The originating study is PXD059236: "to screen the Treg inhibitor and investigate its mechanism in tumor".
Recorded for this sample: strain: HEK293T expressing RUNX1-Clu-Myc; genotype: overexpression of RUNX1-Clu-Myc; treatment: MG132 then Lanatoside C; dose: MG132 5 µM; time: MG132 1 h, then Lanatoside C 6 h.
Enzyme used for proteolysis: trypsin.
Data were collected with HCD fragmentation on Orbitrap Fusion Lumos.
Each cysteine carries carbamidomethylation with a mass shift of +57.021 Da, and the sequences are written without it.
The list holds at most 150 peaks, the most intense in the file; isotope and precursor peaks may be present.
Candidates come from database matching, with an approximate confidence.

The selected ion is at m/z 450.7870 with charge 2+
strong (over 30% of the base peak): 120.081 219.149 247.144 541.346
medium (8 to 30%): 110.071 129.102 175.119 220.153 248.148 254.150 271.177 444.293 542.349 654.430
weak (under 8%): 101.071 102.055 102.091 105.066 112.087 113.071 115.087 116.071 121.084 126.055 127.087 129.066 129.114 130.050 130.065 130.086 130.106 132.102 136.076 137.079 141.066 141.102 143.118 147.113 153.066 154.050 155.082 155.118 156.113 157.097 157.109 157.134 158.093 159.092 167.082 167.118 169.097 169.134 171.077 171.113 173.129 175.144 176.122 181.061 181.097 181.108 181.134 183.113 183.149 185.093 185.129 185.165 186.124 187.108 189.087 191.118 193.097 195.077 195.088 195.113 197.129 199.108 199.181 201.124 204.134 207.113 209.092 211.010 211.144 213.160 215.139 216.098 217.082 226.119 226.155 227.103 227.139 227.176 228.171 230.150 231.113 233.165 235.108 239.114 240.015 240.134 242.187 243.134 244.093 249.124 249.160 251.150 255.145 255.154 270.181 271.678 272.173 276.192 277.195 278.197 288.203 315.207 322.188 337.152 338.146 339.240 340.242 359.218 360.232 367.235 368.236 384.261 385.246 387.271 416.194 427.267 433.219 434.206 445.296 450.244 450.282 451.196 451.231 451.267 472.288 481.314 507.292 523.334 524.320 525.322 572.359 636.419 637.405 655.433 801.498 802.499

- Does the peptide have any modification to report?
  No modification to report.

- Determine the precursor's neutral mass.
  899.559 Da. Working: subtract the proton mass 1.00728 from the m/z, then multiply by 2.

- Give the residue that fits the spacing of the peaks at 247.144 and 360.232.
  A gap of 113.088 fits leucine or isoleucine (L/I), residue mass 113.084.

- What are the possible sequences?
  VFLLGVPR, probability 0.98

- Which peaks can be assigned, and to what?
  112.087 → Imm-R-NH3
120.081 → Imm-F
121.084 → Imm-F 13C
129.102 → int GV-CO
129.114 → Imm-R
143.118 → int LG-CO
157.097 → int GV
157.109 → y(1)-H2O
158.093 → y(1)-NH3
169.134 → int VP-CO
171.113 → int LG
175.119 → y(1)
176.122 → y(1) 13C
197.129 → int VP
199.181 → int LL-CO
219.149 → a(2)
220.153 → a(2) 13C
227.176 → int LL
247.144 → b(2)
248.148 → b(2) 13C
254.150 → int GVP
255.145 → y(2)-NH3
255.154 → int GVP 13C
270.181 → int LGV
271.177 → y(5)++
271.678 → y(5)++ 13C
272.173 → y(2)
360.232 → b(3)
367.235 → int LGVP
368.236 → int LGVP 13C
524.320 → y(5)-NH3
525.322 → y(5)-NH3 13C
541.346 → y(5)
542.349 → y(5) 13C
637.405 → y(6)-NH3
654.430 → y(6)
655.433 → y(6) 13C
801.498 → y(7)
802.499 → y(7) 13C

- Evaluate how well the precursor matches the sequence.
  The mass error is +0.2 ppm, as the calculated m/z is 450.7869.

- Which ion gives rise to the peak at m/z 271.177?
  The ion observed at m/z 271.177 is y(5)++. It represents the last 5 residues (LGVPR), charge 2+.

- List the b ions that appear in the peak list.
  b2 and b3.